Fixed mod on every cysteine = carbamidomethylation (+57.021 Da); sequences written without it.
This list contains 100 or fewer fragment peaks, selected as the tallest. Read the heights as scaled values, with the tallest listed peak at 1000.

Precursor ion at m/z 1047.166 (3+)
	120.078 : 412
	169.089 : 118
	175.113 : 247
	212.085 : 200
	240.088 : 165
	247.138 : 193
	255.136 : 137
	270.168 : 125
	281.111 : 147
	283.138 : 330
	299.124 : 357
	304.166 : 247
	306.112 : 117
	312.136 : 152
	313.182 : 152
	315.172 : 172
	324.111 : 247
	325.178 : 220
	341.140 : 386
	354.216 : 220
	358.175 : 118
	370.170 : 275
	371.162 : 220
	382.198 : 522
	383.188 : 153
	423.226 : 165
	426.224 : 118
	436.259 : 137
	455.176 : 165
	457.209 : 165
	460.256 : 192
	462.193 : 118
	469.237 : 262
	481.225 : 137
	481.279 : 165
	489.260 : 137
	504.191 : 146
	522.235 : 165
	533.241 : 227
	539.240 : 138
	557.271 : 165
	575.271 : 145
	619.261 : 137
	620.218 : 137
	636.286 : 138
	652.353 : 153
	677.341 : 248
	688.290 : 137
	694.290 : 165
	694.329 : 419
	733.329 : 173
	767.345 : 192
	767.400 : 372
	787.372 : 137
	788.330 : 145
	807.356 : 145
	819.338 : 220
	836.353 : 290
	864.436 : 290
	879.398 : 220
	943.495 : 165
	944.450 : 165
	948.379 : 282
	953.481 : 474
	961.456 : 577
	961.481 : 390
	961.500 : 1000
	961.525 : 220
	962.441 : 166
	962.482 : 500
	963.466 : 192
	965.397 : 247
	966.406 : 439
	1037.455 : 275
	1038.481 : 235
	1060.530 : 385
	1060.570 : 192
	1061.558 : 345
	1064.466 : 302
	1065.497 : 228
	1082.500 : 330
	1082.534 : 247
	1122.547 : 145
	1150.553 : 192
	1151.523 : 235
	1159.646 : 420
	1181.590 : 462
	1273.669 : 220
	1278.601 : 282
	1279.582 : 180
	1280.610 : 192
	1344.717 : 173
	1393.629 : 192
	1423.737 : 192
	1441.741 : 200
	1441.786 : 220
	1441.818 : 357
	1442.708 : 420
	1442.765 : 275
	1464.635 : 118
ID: NPENYFAEVEQAAFSPANVVPGIGYSPDR at M+1
P(correct): 70%
Next best: NPENYFAEVEQ[+0.9840]AAFSPANVVPGIGYSPDR - 15%; none of these - 15%
Protein's organism: Helicobacter pylori
Precursor neutral mass: 3138.476 Da (M+1 peak)
Peaks accounted for under the best match: {"y1": 175.11, "y6": 694.33, "y8": 864.44, "y9": 961.48, "y9^2+": 481.23, "y10": 1060.53, "y11": 1159.65, "y12": 1273.67, "y13": 1344.72, "y14": 1441.74, "b3": 341.14, "b4": 455.18, "b7": 836.35, "b8": 965.40, "b9": 1064.47, "y3-NH3": 370.17, "y4-NH3": 457.21, "y5-H2O": 619.26, "y9-H2O": 943.50, "y9-NH3": 944.45, "y14-H2O": 1423.74, "b3-NH3": 324.11, "b7-NH3": 819.34, "b8-NH3": 948.38, "int PAN": 283.14, "int NVV": 313.18, "int PANVV": 481.28, "b8 iso1": 966.41}

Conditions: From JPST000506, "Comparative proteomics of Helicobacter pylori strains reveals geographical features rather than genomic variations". Conditions of this sample: organism: Helicobacter pylori. Proteins were subjected to digestion with trypsin.